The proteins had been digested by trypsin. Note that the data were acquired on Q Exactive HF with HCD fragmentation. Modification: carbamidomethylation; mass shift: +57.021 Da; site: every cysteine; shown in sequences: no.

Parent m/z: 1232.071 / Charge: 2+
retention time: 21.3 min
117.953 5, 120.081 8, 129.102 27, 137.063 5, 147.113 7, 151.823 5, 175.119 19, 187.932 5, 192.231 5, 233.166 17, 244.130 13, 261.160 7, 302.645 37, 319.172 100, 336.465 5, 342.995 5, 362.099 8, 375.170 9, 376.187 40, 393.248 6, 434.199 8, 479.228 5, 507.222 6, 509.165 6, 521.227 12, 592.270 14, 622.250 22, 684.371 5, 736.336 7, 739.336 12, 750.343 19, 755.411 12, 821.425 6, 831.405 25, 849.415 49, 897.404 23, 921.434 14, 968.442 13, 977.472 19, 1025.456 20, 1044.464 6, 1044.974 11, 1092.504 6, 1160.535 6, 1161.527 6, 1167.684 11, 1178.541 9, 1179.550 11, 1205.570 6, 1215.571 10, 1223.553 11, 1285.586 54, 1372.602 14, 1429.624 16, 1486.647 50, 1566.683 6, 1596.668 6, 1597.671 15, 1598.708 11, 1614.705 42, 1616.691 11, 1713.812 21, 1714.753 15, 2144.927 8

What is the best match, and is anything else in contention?
LFDMDKVQGGSPYGAGTFASDGSR [0.99]

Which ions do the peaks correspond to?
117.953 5 unknown, 120.081 8 immonium F, 129.102 27 unknown, 137.063 5 unknown, 147.113 7 unknown, 151.823 5 unknown, 175.119 19 y1, 187.932 5 unknown, 192.231 5 unknown, 233.166 17 a2, 244.130 13 internal DK, 261.160 7 b2, 302.645 37 unknown, 319.172 100 y3, 336.465 5 unknown, 342.995 5 unknown, 362.099 8 internal DMD, 375.170 9 internal MDK, 376.187 40 b3, 393.248 6 unknown, 434.199 8 y4, 479.228 5 a4, 507.222 6 b4, 509.165 6 internal FDMD, 521.227 12 y5, 592.270 14 y6, 622.250 22 b5, 684.371 5 unknown, 736.336 7 unknown, 739.336 12 y7, 750.343 19 b6, 755.411 12 unknown, 821.425 6 unknown, 831.405 25 b7-H2O, 849.415 49 b7, 897.404 23 y9, 921.434 14 y19++, 968.442 13 y10, 977.472 19 b8, 1025.456 20 y11, 1044.464 6 y21++, 1044.974 11 y21++ isotope, 1092.504 6 b22-H2O++, 1160.535 6 b11-H2O, 1161.527 6 b11-NH3, 1167.684 11 unknown, 1178.541 9 b11, 1179.550 11 b11 isotope, 1205.570 6 unknown, 1215.571 10 unknown, 1223.553 11 precursor-NH3++, 1285.586 54 y13, 1372.602 14 y14, 1429.624 16 y15, 1486.647 50 y16, 1566.683 6 unknown, 1596.668 6 unknown, 1597.671 15 y17-NH3, 1598.708 11 unknown, 1614.705 42 y17, 1616.691 11 unknown, 1713.812 21 y18, 1714.753 15 unknown, 2144.927 8 b21

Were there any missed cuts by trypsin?
Missed sites: 1, after K6.